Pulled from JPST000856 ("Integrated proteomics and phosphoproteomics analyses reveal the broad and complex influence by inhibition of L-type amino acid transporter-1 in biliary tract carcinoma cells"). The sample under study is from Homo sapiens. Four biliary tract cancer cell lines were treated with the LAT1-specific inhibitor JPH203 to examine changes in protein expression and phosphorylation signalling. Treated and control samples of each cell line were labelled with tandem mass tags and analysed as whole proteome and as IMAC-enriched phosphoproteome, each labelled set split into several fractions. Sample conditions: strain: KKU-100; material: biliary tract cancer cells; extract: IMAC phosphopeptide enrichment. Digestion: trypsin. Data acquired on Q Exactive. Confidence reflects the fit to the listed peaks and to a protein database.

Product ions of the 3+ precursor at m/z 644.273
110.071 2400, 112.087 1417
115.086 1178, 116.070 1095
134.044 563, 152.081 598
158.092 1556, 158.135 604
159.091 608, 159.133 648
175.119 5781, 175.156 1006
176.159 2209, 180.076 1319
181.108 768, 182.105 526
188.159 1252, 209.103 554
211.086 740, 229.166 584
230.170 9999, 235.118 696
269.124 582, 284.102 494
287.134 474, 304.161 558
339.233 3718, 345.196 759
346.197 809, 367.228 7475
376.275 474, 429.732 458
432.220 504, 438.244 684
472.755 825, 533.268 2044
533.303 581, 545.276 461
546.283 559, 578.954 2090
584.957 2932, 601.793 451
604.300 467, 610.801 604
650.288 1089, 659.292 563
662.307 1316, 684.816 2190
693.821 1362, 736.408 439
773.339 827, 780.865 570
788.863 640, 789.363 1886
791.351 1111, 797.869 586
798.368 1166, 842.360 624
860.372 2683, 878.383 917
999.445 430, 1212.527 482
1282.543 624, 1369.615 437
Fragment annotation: y1 +R at 175.119 | y2 +E at 304.161 | y3 +Q at 432.220 | y4 +T at 533.268 | y5 +E at 662.307 | y6 +E at 791.351 | b1 +[TMT6plex]-H at 367.228 | y1-17 at 158.092 | y2-17 at 287.134 | y6-18 at 773.339 | y7-98 at 860.372 | b3-98 at 533.303 | b5-98^2+ at 438.244 | a1 at 339.233 | imm H at 110.071 | imm R-17 at 112.087 | imm W at 159.091 | whole tag at 230.170
Putative peptide: [TMT6plex]-HPS[Phospho]WRS[Phospho]EETQER
Reliability: 98%
PTMs: a TMT 6/10/11-plex tag on the N-terminus, phosphorylation on S3 and phosphorylation on S6; Formula: C72[13C]4H118N23[15N]O31P2; Calculated monoisotopic mass: 1929.7975 Da; Intensity explained: 52%; Bond coverage: 7 of 11; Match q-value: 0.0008; Taxon: Homo sapiens